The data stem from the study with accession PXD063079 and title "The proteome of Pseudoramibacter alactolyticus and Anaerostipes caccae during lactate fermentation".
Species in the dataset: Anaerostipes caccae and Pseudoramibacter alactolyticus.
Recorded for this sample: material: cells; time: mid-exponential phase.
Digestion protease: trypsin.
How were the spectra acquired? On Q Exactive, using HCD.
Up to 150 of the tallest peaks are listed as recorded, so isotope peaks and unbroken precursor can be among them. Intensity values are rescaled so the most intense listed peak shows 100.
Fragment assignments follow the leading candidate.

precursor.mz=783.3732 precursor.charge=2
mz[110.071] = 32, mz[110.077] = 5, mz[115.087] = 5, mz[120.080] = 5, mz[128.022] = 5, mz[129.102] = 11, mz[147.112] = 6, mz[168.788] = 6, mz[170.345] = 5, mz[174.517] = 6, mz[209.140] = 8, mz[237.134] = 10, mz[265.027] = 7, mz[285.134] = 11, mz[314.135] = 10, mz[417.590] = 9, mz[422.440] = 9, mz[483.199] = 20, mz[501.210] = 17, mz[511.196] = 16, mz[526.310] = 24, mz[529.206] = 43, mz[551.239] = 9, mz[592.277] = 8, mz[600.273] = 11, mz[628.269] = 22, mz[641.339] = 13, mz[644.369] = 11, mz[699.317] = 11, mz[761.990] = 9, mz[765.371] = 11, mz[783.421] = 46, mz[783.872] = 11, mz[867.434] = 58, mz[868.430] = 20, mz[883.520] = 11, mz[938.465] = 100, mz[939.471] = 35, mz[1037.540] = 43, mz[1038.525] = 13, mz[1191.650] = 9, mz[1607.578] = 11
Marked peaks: 526.310 y4 | 641.339 y5 | 867.434 y7 | 938.465 y8 | 1037.540 y9 | 529.206 b4 | 628.269 b5 | 699.317 b6 | 511.196 b4-H2O | 501.210 a4 | 209.140 internal HV-CO | 237.134 internal HV | 285.134 internal FH | 592.277 internal PEDIH | 110.071 imm. H | 120.080 imm. F | 868.430 y7 isotope | 939.471 y8 isotope
Rank 1: EDFHVAPEDIHTR
Confidence: 0.90
PTMs: none
Chemical formula: C68H100N20O23
Mass error: +3.1 ppm
Explained intensity: 65%
Cleavages seen: 5 of 12
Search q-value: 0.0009
Protein: Electron transfer flavoprotein FAD-binding domain protein (etfA, E6MI07)
Precursor neutral mass: 1564.732 Da
Order not shown by the fragments: E1-H4, P7-E8, I10-R13